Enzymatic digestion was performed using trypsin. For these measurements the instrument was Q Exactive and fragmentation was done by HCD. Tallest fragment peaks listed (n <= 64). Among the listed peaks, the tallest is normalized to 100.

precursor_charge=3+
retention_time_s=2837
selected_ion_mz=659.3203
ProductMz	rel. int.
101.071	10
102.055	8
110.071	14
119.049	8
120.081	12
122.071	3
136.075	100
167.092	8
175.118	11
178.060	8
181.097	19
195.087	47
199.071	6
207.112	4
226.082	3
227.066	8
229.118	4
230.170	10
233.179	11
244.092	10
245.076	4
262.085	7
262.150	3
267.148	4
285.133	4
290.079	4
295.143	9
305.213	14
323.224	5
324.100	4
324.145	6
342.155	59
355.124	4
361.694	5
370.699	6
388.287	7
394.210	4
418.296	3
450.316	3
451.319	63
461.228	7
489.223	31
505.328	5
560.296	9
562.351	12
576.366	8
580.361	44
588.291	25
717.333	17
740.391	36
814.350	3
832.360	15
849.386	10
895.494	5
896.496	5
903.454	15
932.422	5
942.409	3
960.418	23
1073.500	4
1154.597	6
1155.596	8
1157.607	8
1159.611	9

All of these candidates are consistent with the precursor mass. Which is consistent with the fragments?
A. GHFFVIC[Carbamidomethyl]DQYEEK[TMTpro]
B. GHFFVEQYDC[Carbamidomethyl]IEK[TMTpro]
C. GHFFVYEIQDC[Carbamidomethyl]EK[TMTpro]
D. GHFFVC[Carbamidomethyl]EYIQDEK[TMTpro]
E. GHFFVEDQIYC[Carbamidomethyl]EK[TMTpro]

Choose E, GHFFVEDQIYC[Carbamidomethyl]EK[TMTpro].

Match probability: 99%
Peak annotations: 101.071 = Q immonium; 102.055 = E immonium; 110.071 = H immonium; 120.081 = F immonium; 136.075 = Y immonium; 167.092 = a2; 195.087 = b2; 227.066 = internal ED-H2O; 229.118 = internal VE; 244.092 = internal DQ; 245.076 = internal ED; 262.085 = internal C[Carbamidomethyl]E-CO; 267.148 = internal FF-CO; 285.133 = internal HF; 290.079 = internal C[Carbamidomethyl]E; 295.143 = internal FF; 305.213 = cleaved tag; 324.100 = internal YC[Carbamidomethyl]; 324.145 = b3-H2O; 342.155 = b3; 361.694 = y3-H2O(2+); 370.699 = y3(2+); 394.210 = internal FFV; 451.319 = y1; 461.228 = a4; 489.223 = b4; 560.296 = a5; 562.351 = y2-H2O; 580.361 = y2; 588.291 = b5; 717.333 = b6; 740.391 = y3; 814.350 = b7-H2O; 832.360 = b7; 903.454 = y4; 932.422 = a8; 942.409 = b8-H2O; 960.418 = b8; 1073.500 = b9